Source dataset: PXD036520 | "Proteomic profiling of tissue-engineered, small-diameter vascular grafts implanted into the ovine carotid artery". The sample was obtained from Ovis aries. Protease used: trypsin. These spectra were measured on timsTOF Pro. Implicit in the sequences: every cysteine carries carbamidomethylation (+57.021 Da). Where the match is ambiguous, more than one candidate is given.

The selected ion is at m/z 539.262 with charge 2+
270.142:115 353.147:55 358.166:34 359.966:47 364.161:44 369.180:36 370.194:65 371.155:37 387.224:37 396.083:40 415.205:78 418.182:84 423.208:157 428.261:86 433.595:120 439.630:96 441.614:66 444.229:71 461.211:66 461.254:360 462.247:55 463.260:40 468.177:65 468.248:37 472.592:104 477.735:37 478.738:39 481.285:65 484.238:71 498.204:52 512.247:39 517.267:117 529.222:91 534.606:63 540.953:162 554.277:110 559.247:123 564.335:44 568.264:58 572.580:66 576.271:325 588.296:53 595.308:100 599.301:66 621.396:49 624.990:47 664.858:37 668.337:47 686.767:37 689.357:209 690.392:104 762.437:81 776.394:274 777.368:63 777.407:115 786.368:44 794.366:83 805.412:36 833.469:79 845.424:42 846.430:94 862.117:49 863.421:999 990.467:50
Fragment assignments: {"y4": 461.25, "y5": 576.27, "y6": 689.36, "y7": 776.39, "y8": 863.42, "y4-17": 444.23, "y5-17": 559.25, "y8-18": 845.42, "y8-18(2+)": 423.21, "b4-18": 371.16, "b5-18": 484.24, "int VSSL": 387.22}
Rank 1: DVSSLDGTQR [99%]
Chemical formula: C42H72N14O19 | Share of listed intensity explained: 44% | Precursor neutral mass: 1076.509 Da | Order not fixed by the main ion series: D1-V2, G7-R10